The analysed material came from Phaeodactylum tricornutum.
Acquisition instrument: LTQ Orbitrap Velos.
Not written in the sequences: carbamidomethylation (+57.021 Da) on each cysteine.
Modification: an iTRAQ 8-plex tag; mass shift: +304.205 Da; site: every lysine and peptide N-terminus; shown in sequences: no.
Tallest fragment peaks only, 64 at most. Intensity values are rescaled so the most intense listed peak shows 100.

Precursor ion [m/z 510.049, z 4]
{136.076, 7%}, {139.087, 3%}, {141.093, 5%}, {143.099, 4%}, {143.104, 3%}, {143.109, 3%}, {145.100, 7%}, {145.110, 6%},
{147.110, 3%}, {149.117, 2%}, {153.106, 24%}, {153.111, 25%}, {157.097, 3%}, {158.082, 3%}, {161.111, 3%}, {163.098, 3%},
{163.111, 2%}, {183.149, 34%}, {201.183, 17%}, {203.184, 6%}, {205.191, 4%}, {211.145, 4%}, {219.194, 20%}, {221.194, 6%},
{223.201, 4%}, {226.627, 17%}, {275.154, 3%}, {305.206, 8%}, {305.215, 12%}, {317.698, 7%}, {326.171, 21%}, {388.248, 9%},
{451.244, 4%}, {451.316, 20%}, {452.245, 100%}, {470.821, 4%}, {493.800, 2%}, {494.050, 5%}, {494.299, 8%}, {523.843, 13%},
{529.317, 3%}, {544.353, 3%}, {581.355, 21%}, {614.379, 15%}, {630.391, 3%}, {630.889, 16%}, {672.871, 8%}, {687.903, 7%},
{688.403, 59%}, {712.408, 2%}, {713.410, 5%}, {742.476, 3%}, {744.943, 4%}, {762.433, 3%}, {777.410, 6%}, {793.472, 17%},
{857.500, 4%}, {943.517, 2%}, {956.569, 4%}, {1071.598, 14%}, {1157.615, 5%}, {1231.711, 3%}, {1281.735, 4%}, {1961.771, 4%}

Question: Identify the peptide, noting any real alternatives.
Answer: M[Oxidation]PLDVDKYK
Estimated confidence: 99%

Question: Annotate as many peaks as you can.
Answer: imm Y at 136.076, int PL-CO at 183.149, int PL at 211.145, tag ion at 305.215, int PLD at 326.171, y1 at 451.316, b1 at 452.245, precursor-CH4SO++++ at 494.050, precursor-CH4SO++++ iso1 at 494.299, y3++ at 523.843, y8+++ at 529.317, y4++ at 581.355, y2 at 614.379, y5++ at 630.889, y6++ at 688.403, b7++ at 712.408, b4-CH4SO at 713.410, y7++ at 744.943, int DVDK at 762.433, b4 at 777.410, y8++ at 793.472